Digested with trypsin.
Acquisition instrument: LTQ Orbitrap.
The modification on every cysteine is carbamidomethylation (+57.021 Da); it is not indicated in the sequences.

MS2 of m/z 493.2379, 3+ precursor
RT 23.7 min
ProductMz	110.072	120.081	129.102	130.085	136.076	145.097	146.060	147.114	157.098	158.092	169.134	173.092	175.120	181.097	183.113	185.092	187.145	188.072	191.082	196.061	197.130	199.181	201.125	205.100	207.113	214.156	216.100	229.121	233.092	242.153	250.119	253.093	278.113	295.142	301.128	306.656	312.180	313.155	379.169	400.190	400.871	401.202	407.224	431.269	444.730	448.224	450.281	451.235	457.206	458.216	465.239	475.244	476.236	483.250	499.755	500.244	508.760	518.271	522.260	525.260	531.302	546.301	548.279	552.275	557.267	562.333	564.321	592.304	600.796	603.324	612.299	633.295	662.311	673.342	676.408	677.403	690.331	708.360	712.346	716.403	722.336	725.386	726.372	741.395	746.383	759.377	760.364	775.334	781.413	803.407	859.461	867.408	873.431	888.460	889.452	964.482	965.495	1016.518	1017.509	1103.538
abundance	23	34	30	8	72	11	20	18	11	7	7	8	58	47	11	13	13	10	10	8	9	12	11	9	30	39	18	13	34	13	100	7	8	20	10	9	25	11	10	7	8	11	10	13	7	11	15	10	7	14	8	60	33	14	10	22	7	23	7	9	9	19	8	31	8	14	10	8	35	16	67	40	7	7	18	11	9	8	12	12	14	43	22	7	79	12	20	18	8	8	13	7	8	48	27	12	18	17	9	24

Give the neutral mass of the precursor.
Evaluating 3 × (m/z − 1.00728) gives 1476.692 Da.

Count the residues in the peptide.
It contains 11 residues.

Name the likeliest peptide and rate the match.
NYPSQYLHYHR
Assignment confidence: almost certain, 99%

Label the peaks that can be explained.
H immonium at 110.072; Y immonium at 136.076; y1-17 at 158.092; y1 at 175.120; a2 at 250.119; b2 at 278.113; y4^2+ at 306.656; y2 at 312.180; y9^3+ at 400.871; y9^3+ M+1 at 401.202; y6^2+ at 444.730; y3-17 at 458.216; y3 at 475.244; y7-17^2+ at 500.244; y7^2+ at 508.760; y8^2+ at 552.275; y9^2+ at 600.796; y4 at 612.299; y5-17 at 708.360; y5 at 725.386; y6 at 888.460; y7 at 1016.518; y8 at 1103.538